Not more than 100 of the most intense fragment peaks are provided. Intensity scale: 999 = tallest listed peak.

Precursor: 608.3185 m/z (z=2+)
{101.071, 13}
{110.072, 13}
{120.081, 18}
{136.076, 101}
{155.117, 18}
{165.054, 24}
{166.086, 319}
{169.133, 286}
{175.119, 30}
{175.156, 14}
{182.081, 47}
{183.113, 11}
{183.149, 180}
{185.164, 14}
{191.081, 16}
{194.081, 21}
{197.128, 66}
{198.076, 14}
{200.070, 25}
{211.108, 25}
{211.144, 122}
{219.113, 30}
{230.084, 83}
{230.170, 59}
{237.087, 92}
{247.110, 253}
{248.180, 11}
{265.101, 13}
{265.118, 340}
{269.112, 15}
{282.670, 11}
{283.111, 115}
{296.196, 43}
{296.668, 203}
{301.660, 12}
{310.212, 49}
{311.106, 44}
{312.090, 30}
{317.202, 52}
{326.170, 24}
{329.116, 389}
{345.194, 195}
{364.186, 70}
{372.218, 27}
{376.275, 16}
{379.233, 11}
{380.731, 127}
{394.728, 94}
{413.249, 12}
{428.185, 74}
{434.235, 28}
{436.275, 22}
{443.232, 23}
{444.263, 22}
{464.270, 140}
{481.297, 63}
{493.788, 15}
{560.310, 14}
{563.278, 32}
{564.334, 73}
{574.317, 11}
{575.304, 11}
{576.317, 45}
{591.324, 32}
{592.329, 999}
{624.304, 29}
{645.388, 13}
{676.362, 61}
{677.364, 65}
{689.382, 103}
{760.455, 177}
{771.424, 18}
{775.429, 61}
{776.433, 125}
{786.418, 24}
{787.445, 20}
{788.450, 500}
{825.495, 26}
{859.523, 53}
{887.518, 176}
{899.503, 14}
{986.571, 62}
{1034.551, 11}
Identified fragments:
  182.08 y1 +Y
  329.12 y2 +M(+15.99)
  428.19 y3 +V
  624.30 y5 +PV
  317.20 b1 +(+229.16)-S
  464.27 b2 +F
  592.33 b3 +Q
  689.38 b4 +P
  788.45 b5 +V
  887.52 b6 +V
  1034.55 b7 +M(+15.99)
  265.12 y2-CH4SO
  311.11 y2-H2O
  364.19 y3-CH4SO
  560.31 y5-CH4SO
  574.32 b3-H2O
  575.30 b3-NH3
  771.42 b5-NH3
  436.28 a2
  564.33 a3
  760.46 a5
  859.52 a6
  576.32 precursor-CH4SO++
  296.20 internal PVV
  443.23 internal PVVM(+15.99)
  101.07 immonium Q
  120.08 immonium F
  136.08 immonium Y
  230.17 tag ion
Best match: (+229.16)-SFQPVVM(+15.99)Y (99%)
PTMs: a TMT 6/10/11-plex tag on the N-terminus and oxidation on M7
Chemical formula: C54[13C]4H87N10[15N]O15S
Theoretical neutral mass: 1214.6208 Da
Error: +1.3 ppm
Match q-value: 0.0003
Protein match: Tripartite tricarboxylate transporter substrate binding protein (DQK91_02585, A0A6P1ZQS4)
Species: Oceanidesulfovibrio marinus
Observed mass: 1214.622 Da
Specificity: one end was not made by the enzyme
Stretches of unproven order: none

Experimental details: The analysed material came from Oceanidesulfovibrio marinus. Recorded for this sample: run type: fraction series; strain: CS1; material: cells. Proteins were digested with trypsin. How were the spectra acquired? On Q Exactive Plus, using HCD.